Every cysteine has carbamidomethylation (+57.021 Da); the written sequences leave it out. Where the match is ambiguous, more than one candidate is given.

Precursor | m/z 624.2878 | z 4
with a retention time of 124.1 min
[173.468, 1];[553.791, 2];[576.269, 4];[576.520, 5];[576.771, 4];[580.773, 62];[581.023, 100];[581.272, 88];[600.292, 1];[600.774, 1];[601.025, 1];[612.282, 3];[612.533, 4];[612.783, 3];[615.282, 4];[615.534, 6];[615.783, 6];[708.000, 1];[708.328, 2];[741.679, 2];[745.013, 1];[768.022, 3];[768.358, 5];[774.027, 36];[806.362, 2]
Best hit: SSPTFCDHCGSLLYGLVHQGMK, possible, 60%; anything else, possible, 40%
Neutral mass: 2493.122 Da
Fragment annotation: y5 at 600.29, y18³⁺ at 708.00, y19³⁺ at 741.68, y20³⁺ at 774.03, y20⁴⁺ at 580.77, y20⁴⁺ 13C at 581.02, y20⁴⁺ 13C2 at 581.27, y18³⁺ 13C at 708.33

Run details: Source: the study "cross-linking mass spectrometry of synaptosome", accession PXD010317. The sample is from Mus musculus. Protein cleavage by trypsin. Fragmentation: CID; instrument: LTQ Orbitrap Elite.